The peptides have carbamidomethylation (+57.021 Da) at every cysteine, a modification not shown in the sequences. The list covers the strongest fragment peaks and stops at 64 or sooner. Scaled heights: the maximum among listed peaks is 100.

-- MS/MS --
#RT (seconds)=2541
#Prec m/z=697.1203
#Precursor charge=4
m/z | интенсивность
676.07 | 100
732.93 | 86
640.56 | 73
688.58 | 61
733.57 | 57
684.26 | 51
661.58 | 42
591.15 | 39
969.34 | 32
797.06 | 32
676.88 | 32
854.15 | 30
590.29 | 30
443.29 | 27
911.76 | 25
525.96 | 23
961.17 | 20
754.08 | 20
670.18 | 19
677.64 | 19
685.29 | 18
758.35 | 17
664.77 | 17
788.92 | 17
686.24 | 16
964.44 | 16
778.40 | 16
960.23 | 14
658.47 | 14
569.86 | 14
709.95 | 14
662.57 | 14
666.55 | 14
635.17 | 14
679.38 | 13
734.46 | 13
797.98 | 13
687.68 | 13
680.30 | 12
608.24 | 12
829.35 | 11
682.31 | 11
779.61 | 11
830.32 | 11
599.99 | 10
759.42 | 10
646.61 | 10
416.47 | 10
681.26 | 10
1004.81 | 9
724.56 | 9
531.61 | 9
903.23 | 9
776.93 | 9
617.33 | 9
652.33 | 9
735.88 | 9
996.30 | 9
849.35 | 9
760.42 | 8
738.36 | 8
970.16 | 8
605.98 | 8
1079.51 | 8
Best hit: KSQVFSTADDNQNAVTIHVLQGERK
Assignment confidence: 0.99
PTMs: none
Formula: C118H193N37O41
Monoisotopic mass: 2784.4155 Da
Precursor mass error: +13.1 ppm
Intensity explained: 46%
Observed mass: 2784.452 Da
Stretches of unproven order: K1-V4, S6-T7, D10-N11, T16-H18, V19-L20, Q21-K25
Marked peaks: 617.33 -> y5, 829.35 -> y7, 591.15 -> y10^2, 676.07 -> y12^2, 797.06 -> y14^2, 911.76 -> y16^2, 969.34 -> y17^2, 1004.81 -> y18^2, 443.29 -> b4, 590.29 -> b5, 778.40 -> b7, 849.35 -> b8, 964.44 -> b9, 661.58 -> b12^2, 754.08 -> b14^2, 640.56 -> y11^2 or y17-18^3, 732.93 -> y13^2 or y20^3, 854.15 -> y15^2 or b16^2, 1079.51 -> b10 or y9

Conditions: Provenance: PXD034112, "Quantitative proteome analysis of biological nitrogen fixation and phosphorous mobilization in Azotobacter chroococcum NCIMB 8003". Sample details: organism: Azotobacter chroococcum; strain: NCIMB 8003; material: cells. Peptides were produced with trypsin as the protease. Peptides were fragmented with CID and the spectra were recorded on Orbitrap Fusion. Low-resolution MS/MS; allow 0.5 m/z on fragment masses.